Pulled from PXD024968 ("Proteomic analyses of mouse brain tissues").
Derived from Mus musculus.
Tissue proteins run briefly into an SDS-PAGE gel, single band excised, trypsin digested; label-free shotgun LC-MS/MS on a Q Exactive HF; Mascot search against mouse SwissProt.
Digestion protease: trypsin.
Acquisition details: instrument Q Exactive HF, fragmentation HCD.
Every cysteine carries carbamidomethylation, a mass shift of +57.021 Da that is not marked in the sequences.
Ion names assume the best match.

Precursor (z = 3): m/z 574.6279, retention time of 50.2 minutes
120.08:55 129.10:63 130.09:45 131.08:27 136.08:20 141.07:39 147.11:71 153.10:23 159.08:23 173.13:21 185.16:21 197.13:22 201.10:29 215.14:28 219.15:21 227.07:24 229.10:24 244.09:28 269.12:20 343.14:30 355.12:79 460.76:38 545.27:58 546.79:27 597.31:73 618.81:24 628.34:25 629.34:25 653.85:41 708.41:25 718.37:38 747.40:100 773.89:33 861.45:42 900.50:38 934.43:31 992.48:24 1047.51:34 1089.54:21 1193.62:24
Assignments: imm. F 120.08, y(1)-H2O 129.10, y(1)-NH3 130.09, a(2) 131.08, b(2)-H2O 141.07, y(1) 147.11, b(2) 159.08, b(3)-H2O 269.12, y(7)^2 460.76, y(9)^2 546.79, y(10)^2 597.31, y(11)^2 653.85, y(12)^2 718.37, y(13)-NH3^2 773.89, y(10) 1193.62
Possible peptides:
#1 GTQEITGDDRFELIK (high)
Modified residues: none; Molecular formula: C74H120N20O27; Calculated monoisotopic mass: 1720.8632 Da; Mass error: -0.8 ppm; Explained intensity: 43%; Bond coverage: 7 of 14; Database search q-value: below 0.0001